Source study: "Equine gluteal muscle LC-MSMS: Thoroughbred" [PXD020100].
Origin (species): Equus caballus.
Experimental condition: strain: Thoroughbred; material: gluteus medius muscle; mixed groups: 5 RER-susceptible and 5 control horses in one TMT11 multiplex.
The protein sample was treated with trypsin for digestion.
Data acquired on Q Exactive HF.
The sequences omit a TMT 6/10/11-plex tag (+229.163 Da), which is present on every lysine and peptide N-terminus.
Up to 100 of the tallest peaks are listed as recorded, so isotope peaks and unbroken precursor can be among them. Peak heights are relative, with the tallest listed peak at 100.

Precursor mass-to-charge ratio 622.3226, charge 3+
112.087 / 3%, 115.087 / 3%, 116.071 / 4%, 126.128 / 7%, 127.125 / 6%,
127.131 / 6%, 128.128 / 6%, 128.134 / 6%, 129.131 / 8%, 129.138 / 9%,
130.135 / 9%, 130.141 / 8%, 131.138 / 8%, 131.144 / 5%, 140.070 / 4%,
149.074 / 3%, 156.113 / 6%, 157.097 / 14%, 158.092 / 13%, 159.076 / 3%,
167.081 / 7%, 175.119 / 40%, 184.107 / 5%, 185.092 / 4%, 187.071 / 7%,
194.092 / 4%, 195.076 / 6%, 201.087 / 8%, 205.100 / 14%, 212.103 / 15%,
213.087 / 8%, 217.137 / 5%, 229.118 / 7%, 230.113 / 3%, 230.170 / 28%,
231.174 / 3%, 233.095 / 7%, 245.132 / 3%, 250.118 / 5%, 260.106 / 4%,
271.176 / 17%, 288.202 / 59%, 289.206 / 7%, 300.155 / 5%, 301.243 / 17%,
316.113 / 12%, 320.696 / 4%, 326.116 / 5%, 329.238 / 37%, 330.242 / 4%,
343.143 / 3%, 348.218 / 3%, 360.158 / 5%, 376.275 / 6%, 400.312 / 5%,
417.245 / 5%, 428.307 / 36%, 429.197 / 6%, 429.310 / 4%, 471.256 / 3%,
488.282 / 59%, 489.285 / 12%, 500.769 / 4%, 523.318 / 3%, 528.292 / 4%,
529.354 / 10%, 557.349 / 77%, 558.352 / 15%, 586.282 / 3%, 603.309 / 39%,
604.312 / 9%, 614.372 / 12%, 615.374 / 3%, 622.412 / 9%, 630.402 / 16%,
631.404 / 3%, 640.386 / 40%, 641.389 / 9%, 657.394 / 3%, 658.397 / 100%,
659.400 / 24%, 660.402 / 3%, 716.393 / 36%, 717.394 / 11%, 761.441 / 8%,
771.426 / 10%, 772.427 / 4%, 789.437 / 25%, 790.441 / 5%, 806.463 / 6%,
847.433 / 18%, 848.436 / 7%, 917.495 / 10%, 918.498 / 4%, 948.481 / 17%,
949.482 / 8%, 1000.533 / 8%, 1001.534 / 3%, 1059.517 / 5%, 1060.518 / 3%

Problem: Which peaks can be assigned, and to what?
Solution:
112.087	imm R-NH3
126.128	reporter ion
127.125	reporter ion
127.131	reporter ion
128.128	reporter ion
128.134	reporter ion
129.131	reporter ion
129.138	reporter ion
130.135	reporter ion
130.141	reporter ion
131.138	reporter ion
131.144	reporter ion
158.092	y1-NH3
159.076	internal DA-CO
175.119	y1
187.071	internal DA
201.087	internal AE
205.100	internal TM-CO
212.103	internal QT-H2O
217.137	internal ML-CO
229.118	internal VE
230.113	internal QT
230.170	tag ion
231.174	tag ion iso1
233.095	internal TM
245.132	internal ML
260.106	internal MQ
271.176	y2-NH3
288.202	y2
289.206	y2 iso1
300.155	internal LDA
301.243	a1
316.113	internal DAE
329.238	b1
330.242	b1 iso1
360.158	internal MLD
400.312	a2
417.245	y3
428.307	b2
429.197	internal LDAE
429.310	b2 iso1
471.256	y4-NH3
488.282	y4
489.285	y4 iso1
529.354	a3
557.349	b3
558.352	b3 iso1
586.282	y5-NH3
603.309	y5
604.312	y5 iso1
630.402	a4
631.404	a4 iso1
640.386	b4-H2O
641.389	b4-H2O iso1
658.397	b4
659.400	b4 iso1
660.402	b4 iso2
716.393	y6
717.394	y6 iso1
761.441	a5
771.426	b5-H2O
772.427	b5-H2O iso1
789.437	b5
790.441	b5 iso1
847.433	y7
848.436	y7 iso1
917.495	b6
918.498	b6 iso1
948.481	y8
949.482	y8 iso1
1000.533	b7-H2O
1001.534	b7-H2O iso1
1059.517	y9-NH3
1060.518	y9-NH3 iso1

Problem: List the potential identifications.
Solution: VVETMQTMLDAEIR 99%

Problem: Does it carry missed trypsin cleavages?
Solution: It has none.